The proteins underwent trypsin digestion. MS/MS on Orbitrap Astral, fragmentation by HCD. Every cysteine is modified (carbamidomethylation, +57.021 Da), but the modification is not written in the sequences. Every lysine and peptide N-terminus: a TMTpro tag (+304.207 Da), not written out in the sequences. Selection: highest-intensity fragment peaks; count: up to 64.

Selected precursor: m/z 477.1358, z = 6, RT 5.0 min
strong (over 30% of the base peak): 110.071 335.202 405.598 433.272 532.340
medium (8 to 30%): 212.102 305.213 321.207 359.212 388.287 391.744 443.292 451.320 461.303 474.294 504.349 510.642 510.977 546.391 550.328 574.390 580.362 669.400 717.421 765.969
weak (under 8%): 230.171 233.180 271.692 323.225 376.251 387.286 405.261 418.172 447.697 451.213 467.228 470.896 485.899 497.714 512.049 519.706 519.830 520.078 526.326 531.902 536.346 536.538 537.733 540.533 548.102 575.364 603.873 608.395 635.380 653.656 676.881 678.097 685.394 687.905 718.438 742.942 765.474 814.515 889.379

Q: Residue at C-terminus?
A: Lysine, i.e. K.

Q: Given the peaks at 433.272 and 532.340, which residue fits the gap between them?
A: Between the peaks lies a gap of 99.068, matching valine (V), for which the residue mass is 99.068.

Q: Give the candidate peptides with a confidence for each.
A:
1. AGVHIKLPNLGKHEK (99%)

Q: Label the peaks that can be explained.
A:
- 110.071: H immonium
- 212.102: internal-PN
- 305.213: intact tag
- 335.202: b4^2+
- 359.212: y3^2+
- 376.251: b1
- 391.744: b5^2+
- 405.598: b6^3+
- 433.272: b2
- 443.292: b7^3+
- 451.320: y1
- 474.294: precursor-NH3^6+
- 504.349: a3
- 510.977: y8^3+
- 532.340: b3
- 546.391: internal-IK
- 575.364: y4^2+
- 580.362: y2
- 603.873: y5^2+
- 669.400: b4
- 717.421: y3
- 765.969: y8^2+

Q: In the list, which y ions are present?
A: y1, y2, y3, y4, y5 and y8.

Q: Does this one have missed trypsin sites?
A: The peptide has 2, after K6 and K12.